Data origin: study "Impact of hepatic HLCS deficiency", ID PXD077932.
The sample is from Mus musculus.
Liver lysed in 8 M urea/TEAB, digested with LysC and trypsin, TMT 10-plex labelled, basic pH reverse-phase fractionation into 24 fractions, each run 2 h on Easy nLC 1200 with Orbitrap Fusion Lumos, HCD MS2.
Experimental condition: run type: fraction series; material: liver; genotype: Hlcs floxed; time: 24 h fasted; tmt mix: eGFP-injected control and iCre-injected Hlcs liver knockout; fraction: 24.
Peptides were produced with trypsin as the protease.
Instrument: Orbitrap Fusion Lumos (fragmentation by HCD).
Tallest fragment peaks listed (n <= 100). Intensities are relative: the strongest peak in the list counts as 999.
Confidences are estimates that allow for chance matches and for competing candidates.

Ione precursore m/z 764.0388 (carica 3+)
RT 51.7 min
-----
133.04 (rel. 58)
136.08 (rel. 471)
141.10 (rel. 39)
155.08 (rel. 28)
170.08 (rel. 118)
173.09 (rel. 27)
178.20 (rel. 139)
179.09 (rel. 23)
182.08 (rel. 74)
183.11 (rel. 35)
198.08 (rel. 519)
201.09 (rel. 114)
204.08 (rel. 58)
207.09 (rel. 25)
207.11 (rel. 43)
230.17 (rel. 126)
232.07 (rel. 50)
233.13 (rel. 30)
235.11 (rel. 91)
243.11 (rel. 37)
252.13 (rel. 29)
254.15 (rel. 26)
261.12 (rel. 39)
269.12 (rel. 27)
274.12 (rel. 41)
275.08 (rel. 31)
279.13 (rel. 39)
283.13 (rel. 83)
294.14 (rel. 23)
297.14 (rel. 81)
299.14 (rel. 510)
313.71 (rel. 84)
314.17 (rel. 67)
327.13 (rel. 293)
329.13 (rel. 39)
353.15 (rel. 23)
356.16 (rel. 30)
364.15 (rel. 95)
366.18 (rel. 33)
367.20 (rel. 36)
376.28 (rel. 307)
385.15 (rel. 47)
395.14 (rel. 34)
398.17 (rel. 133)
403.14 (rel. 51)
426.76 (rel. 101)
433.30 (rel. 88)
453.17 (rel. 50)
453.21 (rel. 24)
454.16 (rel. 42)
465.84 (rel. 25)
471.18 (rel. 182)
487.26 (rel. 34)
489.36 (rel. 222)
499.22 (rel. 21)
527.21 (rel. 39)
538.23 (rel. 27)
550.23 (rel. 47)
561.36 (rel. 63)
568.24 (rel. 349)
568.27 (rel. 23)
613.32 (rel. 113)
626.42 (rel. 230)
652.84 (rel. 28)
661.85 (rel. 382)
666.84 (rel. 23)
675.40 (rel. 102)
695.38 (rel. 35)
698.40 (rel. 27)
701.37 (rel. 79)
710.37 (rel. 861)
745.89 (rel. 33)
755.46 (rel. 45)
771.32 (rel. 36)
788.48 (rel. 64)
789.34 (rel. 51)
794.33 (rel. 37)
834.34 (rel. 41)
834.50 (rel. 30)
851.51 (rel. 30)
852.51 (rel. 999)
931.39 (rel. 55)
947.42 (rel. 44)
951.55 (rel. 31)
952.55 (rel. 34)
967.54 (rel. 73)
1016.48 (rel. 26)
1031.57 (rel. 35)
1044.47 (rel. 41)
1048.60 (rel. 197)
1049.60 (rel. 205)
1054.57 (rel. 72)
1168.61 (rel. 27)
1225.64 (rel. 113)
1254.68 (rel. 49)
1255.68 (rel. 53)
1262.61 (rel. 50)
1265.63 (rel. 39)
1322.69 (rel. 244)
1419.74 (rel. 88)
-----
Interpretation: YYAELC(+57.02)APPGNSDPEHLK(+229.16)
Match confidence: 0.99
Elemental formula: C99[13C]4H153N24[15N]O32S
Precursor mass error: +0.3 ppm
Intensity explained: 69%
Bonds covered: 15 of 17
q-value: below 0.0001
Protein's organism: Mus musculus
Precursor neutral mass: 2289.095 Da
Ion assignments:
* 376.28 = y1
* 489.36 = y2
* 626.42 = y3
* 313.71 = y3(2+)
* 755.46 = y4
* 852.51 = y5
* 426.76 = y5(2+)
* 967.54 = y6
* 1054.57 = y7
* 1168.61 = y8
* 1225.64 = y9
* 613.32 = y9(2+)
* 1322.69 = y10
* 661.85 = y10(2+)
* 1419.74 = y11
* 710.37 = y11(2+)
* 745.89 = y12(2+)
* 327.13 = b2
* 398.17 = b3
* 527.21 = b4
* 834.50 = y5-H2O
* 652.84 = y10-H2O(2+)
* 701.37 = y11-H2O(2+)
* 299.14 = a2
* 499.22 = a4
* 155.08 = internal-PG
* 173.09 = internal-AE-CO
* 201.09 = internal-AE
* 204.08 = internal-C(+57.02)A-CO
* 207.11 = internal-YA-CO
* 232.07 = internal-C(+57.02)A
* 235.11 = internal-YA
* 252.13 = internal-PPG
* 269.12 = internal-PGN
* 274.12 = internal-LC(+57.02)
* 314.17 = internal-AEL
* 329.13 = internal-C(+57.02)AP
* 356.16 = internal-PGNS
* 364.15 = internal-YAE
* 366.18 = internal-PPGN
* 453.21 = internal-PPGNS
* 471.18 = internal-PGNSD
* 568.24 = internal-PPGNSD
* 133.04 = Imm-C(cam)
* 136.08 = Imm-Y
* 230.17 = intact tag